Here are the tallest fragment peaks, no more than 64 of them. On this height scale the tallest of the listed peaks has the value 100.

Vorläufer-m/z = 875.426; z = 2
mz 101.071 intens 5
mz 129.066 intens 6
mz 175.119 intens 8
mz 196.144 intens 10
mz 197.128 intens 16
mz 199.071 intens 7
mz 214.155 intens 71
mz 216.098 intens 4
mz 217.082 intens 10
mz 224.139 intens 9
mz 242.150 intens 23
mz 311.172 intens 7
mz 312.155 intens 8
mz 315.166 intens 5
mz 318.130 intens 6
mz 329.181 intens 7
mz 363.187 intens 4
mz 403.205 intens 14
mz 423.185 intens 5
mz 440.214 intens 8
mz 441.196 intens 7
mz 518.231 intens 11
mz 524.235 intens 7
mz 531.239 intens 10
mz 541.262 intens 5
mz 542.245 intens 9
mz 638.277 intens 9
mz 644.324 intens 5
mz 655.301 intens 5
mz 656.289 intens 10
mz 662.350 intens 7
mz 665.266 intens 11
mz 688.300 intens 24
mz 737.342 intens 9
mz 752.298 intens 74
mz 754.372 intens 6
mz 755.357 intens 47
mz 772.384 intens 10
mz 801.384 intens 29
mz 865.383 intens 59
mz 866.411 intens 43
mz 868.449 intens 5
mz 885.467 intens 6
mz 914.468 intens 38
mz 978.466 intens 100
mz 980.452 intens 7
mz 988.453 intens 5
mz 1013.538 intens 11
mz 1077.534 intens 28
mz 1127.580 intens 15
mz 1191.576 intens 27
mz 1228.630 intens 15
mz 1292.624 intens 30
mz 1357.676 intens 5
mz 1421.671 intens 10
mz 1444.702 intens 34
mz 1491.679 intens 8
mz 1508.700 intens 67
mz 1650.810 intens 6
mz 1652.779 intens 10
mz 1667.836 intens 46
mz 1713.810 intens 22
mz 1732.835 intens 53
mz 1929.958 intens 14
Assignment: QISETNVILSM[Oxidation]DNNR (99%)
Chemical formula: C70H120N22O28S; Calculated monoisotopic mass: 1748.8363 Da; Precursor neutral mass: 1748.837 Da; Peptide ends: one end was not made by the enzyme; Order not shown by the fragments: Q1-I2
Matched peaks:
| m/z | ion |
|---|---|
| 175.12 | y1 |
| 403.21 | y3 |
| 518.23 | y4 |
| 665.27 | y5 |
| 752.30 | y6 |
| 865.38 | y7 |
| 978.47 | y8 |
| 1077.53 | y9 |
| 1191.58 | y10 |
| 1292.62 | y11 |
| 1421.67 | y12 |
| 1508.70 | y13 |
| 242.15 | b2 |
| 329.18 | b3 |
| 772.38 | b7 |
| 885.47 | b8 |
| 688.30 | y6-CH4SO |
| 801.38 | y7-CH4SO |
| 914.47 | y8-CH4SO |
| 1013.54 | y9-CH4SO |
| 1127.58 | y10-CH4SO |
| 1228.63 | y11-CH4SO |
| 1357.68 | y12-CH4SO |
| 1444.70 | y13-CH4SO |
| 1491.68 | y13-NH3 |
| 224.14 | b2-H2O |
| 311.17 | b3-H2O |
| 312.16 | b3-NH3 |
| 440.21 | b4-H2O |
| 441.20 | b4-NH3 |
| 541.26 | b5-H2O |
| 542.25 | b5-NH3 |
| 655.30 | b6-H2O |
| 656.29 | b6-NH3 |
| 754.37 | b7-H2O |
| 755.36 | b7-NH3 |
| 101.07 | a1 |
| 214.16 | a2 |
| 199.07 | SE-H2O internal |
| 216.10 | TN internal |
| 217.08 | SE internal |
| 315.17 | TNV internal |
| 318.13 | SET internal |

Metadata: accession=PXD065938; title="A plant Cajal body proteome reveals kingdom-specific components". Sample from Nicotiana benthamiana. Formaldehyde-fixed leaves; FANS then FAPS of CoilinA-GFP particles, ultracentrifugation; or TurboID biotin labelling with streptavidin enrichment. SDS-PAGE in-gel digestion, C18 StageTips; nanoLC-MS/MS on Exploris 480 (top20 HCD) or Q Exactive HF (top7). Recorded for this sample: material: leaf nuclear fractions and isolated Cajal bodies; extract: fluorescence-activated sorted nuclei and particles, crosslink reversed; method: label-free, Orbitrap Exploris 480, top20 HCD; pooled peak list. Proteolysis was carried out with trypsin. Peaks come from MaxQuant's processed lists, in which most multiply charged fragments are given as 1+.